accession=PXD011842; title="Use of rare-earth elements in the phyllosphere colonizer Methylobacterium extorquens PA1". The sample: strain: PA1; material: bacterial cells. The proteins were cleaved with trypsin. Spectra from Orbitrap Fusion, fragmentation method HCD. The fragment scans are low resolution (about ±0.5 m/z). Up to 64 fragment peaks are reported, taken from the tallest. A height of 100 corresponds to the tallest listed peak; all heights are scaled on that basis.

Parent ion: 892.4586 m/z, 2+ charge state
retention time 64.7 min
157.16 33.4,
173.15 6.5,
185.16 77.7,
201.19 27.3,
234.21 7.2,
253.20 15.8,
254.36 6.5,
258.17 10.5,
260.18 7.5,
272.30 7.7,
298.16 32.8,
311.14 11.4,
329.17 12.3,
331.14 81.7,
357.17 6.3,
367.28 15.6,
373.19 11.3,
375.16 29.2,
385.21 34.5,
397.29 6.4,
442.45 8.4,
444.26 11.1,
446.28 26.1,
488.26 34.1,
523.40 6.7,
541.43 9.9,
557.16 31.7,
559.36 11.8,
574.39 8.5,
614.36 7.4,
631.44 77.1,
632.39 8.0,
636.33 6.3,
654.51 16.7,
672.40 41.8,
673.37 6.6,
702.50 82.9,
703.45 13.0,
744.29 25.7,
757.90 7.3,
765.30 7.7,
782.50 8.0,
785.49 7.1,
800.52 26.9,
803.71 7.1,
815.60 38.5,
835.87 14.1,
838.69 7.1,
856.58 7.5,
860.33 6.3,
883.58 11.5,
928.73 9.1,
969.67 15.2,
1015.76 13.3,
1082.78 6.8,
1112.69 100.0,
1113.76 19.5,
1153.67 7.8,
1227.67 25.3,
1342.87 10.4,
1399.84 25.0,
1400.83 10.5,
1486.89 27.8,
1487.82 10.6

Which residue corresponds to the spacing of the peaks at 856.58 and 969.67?
A gap of 113.09 fits leucine or isoleucine (L/I), residue mass 113.08.

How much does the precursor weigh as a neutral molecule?
Multiplying (m/z − 1.00728) by 2 gives a neutral mass of 1782.903 Da.

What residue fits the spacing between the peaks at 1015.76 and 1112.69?
The residue mass of proline (P) is 97.05, which matches the gap of 96.93.

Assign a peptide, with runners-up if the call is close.
1. LAISGDDPSLLAGQDPSK	high, 99%

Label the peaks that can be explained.
157.16 [a2]; 185.16 [b2]; 234.21 [y2]; 298.16 [b3]; 331.14 [y3]; 357.17 [a4]; 367.28 [b4-H2O]; 385.21 [b4]; 442.45 [b5]; 446.28 [y4]; 557.16 [y11 2+ or b6]; 574.39 [y5]; 631.44 [y6]; 632.39 [y6 M+1]; 654.51 [b7-H2O]; 672.40 [b7]; 673.37 [b7 M+1]; 702.50 [y7]; 703.45 [y7 M+1]; 744.29 [y15 2+]; 800.52 [y16 2+]; 815.60 [y8]; 835.87 [y17 2+]; 838.69 [b9-H2O]; 856.58 [b9]; 883.58 [parent-H2O 2+]; 928.73 [y9]; 969.67 [b10]; 1015.76 [y10]; 1082.78 [b11]; 1112.69 [y11]; 1113.76 [y11 M+1]; 1153.67 [b12]; 1227.67 [y12]; 1342.87 [y13]; 1399.84 [y14]; 1400.83 [y14 M+1]; 1486.89 [y15]; 1487.82 [y15 M+1]

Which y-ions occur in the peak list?
y2, y3, y4, y5, y6, y7, y8, y9, y10, y11, y12, y13, y14, y15, y16 and y17.

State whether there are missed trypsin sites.
Missed cleavages: none.